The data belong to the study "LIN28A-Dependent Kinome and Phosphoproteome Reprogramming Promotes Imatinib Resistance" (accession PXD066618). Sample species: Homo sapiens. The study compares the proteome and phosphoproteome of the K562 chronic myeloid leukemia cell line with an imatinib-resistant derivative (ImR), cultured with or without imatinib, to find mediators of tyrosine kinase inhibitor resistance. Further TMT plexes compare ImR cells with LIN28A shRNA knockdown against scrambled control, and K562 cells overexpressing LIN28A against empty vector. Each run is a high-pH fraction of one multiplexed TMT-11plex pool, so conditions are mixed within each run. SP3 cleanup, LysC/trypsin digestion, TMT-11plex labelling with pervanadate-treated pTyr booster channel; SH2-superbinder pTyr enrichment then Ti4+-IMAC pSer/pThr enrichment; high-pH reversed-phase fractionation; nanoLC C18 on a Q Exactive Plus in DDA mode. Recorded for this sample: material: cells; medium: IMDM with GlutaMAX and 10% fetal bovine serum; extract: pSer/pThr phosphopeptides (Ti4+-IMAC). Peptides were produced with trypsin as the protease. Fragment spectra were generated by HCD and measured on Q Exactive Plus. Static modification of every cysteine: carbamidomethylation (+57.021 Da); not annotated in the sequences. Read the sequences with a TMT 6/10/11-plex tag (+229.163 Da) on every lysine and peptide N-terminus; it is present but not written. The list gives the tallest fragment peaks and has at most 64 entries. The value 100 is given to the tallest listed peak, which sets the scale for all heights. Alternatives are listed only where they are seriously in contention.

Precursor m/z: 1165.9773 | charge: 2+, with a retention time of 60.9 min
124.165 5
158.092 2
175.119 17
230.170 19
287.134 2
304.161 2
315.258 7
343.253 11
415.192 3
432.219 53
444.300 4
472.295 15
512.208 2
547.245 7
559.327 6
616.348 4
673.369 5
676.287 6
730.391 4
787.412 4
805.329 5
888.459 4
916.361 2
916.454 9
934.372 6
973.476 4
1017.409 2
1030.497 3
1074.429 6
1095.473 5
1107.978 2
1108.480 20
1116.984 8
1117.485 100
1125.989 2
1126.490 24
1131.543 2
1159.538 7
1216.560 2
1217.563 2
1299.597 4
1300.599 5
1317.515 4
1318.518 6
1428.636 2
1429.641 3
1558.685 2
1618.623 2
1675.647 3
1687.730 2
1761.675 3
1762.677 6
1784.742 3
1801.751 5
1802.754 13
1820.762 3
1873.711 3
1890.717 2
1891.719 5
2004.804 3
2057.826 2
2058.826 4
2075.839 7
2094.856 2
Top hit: LESGGGGEGGEGT(+79.97)EEEDGAER (prob. 99%)
Mods: phosphorylation on T13
Theoretical neutral mass: 2329.9386 Da
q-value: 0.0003
Source protein: Protein arginine N-methyltransferase 6 (PRMT6, Q96LA8)
Location: 9-29
Measured neutral mass: 2329.940 Da
Fragment ions:
432.219  y4
230.170  intact tag
175.119  y1
472.295  b2
343.253  b1
916.454  b8
1116.984  precursor-H3PO4++
315.258  a1
1159.538  b11
547.245  y5
934.372  y8
1074.429  y10-H3PO4
676.287  y6
559.327  b3
1318.518  y13-H3PO4 isotope
805.329  y7
1300.599  b13-H3PO4 isotope
1801.751  b17-H3PO4
673.369  b5
1317.515  y13-H3PO4
1299.597  b13-H3PO4
616.348  b4
730.391  b6
888.459  a8
444.300  a2
973.476  b9
787.412  b7
1030.497  b10
1429.641  b14-H3PO4 isotope
1761.675  y19-H3PO4
415.192  y4-NH3
916.361  y8-H2O
1131.543  a11
1428.636  b14-H3PO4
287.134  y2-NH3
158.092  y1-NH3
1217.563  b12 isotope
304.161  y2
1890.717  y20-H3PO4
1017.409  y9-H3PO4
1216.560  b12